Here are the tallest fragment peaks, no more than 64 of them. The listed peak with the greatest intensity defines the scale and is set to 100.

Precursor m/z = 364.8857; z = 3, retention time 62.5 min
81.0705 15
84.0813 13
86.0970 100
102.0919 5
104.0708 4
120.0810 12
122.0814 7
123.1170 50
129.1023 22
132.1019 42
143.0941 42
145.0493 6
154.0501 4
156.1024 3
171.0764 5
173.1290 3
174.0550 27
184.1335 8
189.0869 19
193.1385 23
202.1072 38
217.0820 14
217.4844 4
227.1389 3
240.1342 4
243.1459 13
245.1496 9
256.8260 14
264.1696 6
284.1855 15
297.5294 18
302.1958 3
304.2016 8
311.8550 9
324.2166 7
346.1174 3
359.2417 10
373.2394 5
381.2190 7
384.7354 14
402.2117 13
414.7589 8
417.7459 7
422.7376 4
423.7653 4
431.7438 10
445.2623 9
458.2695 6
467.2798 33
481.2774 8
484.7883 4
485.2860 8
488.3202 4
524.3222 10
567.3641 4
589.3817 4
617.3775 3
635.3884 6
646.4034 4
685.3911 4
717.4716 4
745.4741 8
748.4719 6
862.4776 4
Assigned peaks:
  132.1019 y1
  488.3202 y4
  635.3884 y5
  748.4719 y6
  217.0820 b2
  381.2190 b6²⁺
  862.4776 b7
  431.7438 b7²⁺
  481.2774 b8²⁺
  617.3775 y5-H2O
  422.7376 b7-H2O²⁺
  189.0869 a2
  84.0813 K-NH3 immonium
  86.0970 L/I immonium
  120.0810 F immonium
Potential peptides:
#1 SEKLFRTVL: 0.99
Mods: none
Molecular formula: C50H85N13O14
Calculated monoisotopic mass: 1091.6339 Da
Mass error: +1.3 ppm
Bond coverage: 7 of 8

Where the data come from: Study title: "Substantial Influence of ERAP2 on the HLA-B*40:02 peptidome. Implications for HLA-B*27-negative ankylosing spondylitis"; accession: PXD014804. The sample derives from Homo sapiens. Conditions of this sample: strain: HMy2.C1R transfected with HLA-B*40:02; material: B lymphoblastoid cells; extract: HLA class I-bound peptides (W6/32 immunoaffinity, acid elution). The peptides under study were measured in the absence of a protease digestion step. Instrument: Q Exactive, HCD.